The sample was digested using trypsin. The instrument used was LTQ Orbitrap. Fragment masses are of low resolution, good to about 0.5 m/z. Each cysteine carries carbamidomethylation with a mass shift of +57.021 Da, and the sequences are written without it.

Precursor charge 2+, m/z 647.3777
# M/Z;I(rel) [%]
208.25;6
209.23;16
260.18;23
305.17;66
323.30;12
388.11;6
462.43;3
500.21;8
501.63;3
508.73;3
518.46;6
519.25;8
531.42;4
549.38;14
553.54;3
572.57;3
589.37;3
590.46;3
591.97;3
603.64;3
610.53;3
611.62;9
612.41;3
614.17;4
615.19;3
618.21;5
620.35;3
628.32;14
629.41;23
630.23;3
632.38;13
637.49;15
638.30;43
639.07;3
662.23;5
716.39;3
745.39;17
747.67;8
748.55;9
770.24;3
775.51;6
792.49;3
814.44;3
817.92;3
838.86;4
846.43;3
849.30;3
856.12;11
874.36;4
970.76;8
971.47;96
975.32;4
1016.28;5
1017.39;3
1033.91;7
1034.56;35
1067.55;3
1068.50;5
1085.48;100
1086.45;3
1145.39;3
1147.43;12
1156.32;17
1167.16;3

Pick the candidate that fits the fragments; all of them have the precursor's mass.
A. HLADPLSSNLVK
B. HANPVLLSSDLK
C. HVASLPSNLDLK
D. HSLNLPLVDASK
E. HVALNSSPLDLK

Candidate B. The counts of b and y ions that match are 2 for A, 17 for B, 5 for C, 9 for D and 4 for E.

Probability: 99%
Interpreted peaks: 260.18 = y2, 462.43 = y4, 549.38 = y5, 662.23 = y6, 775.51 = y7, 874.36 = y8, 971.47 = y9, 1085.48 = y10, 209.23 = b2, 323.30 = b3, 519.25 = b5, 632.38 = b6, 745.39 = b7, 1034.56 = b10, 1147.43 = b11, 1067.55 = y10-H2O, 1068.50 = y10-NH3, 305.17 = b3-H2O, 814.44 = b8-H2O, 638.30 = precursor-H2O++, 1086.45 = y10 M+1